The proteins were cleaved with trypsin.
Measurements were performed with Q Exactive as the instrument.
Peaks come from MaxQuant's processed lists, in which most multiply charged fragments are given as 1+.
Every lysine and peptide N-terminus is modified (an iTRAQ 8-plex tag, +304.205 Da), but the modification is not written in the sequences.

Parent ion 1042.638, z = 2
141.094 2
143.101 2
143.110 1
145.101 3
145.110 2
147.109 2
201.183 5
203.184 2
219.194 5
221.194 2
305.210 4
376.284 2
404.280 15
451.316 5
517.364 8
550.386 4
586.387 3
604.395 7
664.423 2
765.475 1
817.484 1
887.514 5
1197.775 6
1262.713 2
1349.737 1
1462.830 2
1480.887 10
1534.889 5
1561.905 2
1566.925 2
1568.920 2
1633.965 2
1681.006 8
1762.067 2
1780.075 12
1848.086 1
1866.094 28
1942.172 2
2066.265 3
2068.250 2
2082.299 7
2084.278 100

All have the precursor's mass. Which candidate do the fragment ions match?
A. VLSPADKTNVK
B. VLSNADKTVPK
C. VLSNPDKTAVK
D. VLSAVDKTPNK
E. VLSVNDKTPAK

Result: A, VLSPADKTNVK. Compare the matched b and y ions: 14 for A, 8 for B, 10 for C, 8 for D and 8 for E.

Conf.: confident
Peaks accounted for: 2084.278 (p); 404.280 (b1); 1480.887 (y8); 517.364 (b2); 1681.006 (y10); 604.395 (b3); 1197.775 (y5); 451.316 (y1); 887.514 (b6); 1534.889 (b9); 550.386 (y2); 305.210 (whole tag); 586.387 (b3-H2O); 1633.965 (b10); 376.284 (a1); 664.423 (y3); 765.475 (y4); 817.484 (b10++)